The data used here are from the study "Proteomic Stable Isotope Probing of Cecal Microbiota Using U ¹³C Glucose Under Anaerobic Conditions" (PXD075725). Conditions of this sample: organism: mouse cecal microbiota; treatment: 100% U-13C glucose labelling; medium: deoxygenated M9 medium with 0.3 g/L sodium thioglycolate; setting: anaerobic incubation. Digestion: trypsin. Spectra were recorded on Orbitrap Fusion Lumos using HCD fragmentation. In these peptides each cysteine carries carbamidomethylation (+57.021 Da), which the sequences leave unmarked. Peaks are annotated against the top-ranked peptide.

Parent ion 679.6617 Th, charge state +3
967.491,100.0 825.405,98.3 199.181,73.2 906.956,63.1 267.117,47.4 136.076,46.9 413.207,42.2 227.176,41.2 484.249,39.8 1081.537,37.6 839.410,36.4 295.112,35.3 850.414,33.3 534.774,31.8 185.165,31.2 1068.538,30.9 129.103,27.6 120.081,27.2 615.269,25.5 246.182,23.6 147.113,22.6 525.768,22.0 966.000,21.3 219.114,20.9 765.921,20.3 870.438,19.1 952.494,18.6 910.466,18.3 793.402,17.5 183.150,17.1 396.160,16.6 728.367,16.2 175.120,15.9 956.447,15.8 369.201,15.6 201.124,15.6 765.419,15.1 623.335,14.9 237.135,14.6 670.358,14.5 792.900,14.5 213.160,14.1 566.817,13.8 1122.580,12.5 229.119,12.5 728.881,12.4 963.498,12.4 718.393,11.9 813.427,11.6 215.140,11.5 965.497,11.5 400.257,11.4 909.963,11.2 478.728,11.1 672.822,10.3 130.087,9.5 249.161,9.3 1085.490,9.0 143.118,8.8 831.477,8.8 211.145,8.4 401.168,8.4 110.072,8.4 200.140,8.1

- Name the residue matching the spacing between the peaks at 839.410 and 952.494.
  The residue matching the gap of 113.084 is leucine or isoleucine (L/I), residue mass 113.084.

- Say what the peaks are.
  y7 at 825.41; y7++ at 413.21; b9 at 1081.54; b7 at 839.41; y5 at 615.27; b8 at 952.49; y1 at 175.12; y8 at 956.45; y3 at 369.20; b5 at 623.34; b2 at 237.14; y8++ at 478.73; y9 at 1085.49; Imm-H at 110.07

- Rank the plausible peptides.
  VHCIITDIEMPIMDGHR
Confidence in the match: 99%
Alternative assignments: none found

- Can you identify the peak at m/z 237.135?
  m/z 237.135 is due to b2, that is, the first 2 residues (VH), charge 1+.

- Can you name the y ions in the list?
  y1, y3, y5, y7, y8 and y9.

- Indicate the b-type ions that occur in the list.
  b2, b5, b7, b8 and b9.

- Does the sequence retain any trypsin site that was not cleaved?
  The peptide contains none.